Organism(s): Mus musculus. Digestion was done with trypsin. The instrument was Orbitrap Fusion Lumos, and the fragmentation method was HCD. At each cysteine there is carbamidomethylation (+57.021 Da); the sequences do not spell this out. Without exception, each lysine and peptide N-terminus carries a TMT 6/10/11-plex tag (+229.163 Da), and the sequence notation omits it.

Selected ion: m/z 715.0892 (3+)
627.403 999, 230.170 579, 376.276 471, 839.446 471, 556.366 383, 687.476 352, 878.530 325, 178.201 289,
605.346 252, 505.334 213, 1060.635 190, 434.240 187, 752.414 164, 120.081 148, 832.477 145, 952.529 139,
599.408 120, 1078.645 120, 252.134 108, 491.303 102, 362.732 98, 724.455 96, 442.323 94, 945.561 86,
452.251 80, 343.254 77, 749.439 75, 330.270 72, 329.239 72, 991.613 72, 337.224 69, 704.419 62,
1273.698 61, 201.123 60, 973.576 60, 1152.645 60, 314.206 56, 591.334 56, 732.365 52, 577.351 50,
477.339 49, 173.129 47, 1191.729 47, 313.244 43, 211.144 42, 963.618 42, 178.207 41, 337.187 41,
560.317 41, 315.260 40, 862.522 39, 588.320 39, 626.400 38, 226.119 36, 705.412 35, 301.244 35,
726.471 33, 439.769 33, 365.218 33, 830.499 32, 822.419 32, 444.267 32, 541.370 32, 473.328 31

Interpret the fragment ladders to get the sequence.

Precursor m/z 715.0892, charge 3+, neutral mass 2142.246 Da.

From a start of water plus a proton (19.018), the y ions read from the C-terminal end:
y1 376.276: +357.258 = K(+229.16)
y2 491.303: +115.027 = D
y3 605.346: +114.043 = N
y4 752.414: +147.068 = F
y5 839.446: +87.032 = S
y6 952.529: +113.083 = L/I
y8 1152.645: +200.116 = possibly L/I + S, or T + V
Step from the last y ion to MH+: 990.61 = a gap, left open

From a start of one proton (1.007), the b ions read from the N-terminal end:
b1 329.239: +328.232 = V with the terminal +229.16
b2 442.323: +113.084 = L/I
b3 556.366: +114.043 = N
b4 627.403: +71.037 = A
b5 724.455: +97.052 = P
b7 878.530: +154.075 = possibly G + P
b8 991.613: +113.083 = L/I
b9 1078.645: +87.032 = S
b10 1191.729: +113.084 = L/I

These steps get as far as VLNAP<154.075>LSLLSFNDK, leaving the gaps open. Read L as L or I.

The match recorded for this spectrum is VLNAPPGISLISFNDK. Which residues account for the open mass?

PG weighs 154.074, for the gap of 154.075.
Total: 2142.245 Da calculated, 2142.246 Da from the precursor.

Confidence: very strong, 99%
Explained peaks:
b4: 627.403
whole tag: 230.170
y1: 376.276
y5: 839.446
b3: 556.366
b7: 878.530
y3: 605.346
b9-H2O: 1060.635
y4: 752.414
imm(F): 120.081
y6: 952.529
a4: 599.408
b9: 1078.645
internal-PPG: 252.134
y2: 491.303
b5: 724.455
b2: 442.323
internal-PPGIS: 452.251
b1: 329.239
b8: 991.613
internal-IS: 201.123
y8: 1152.645
internal-ISL: 314.206
internal-IS-CO: 173.129
b10: 1191.729
a8: 963.618
y3-NH3: 588.320
a1: 301.244
internal-PPGI: 365.218
y5-NH3: 822.419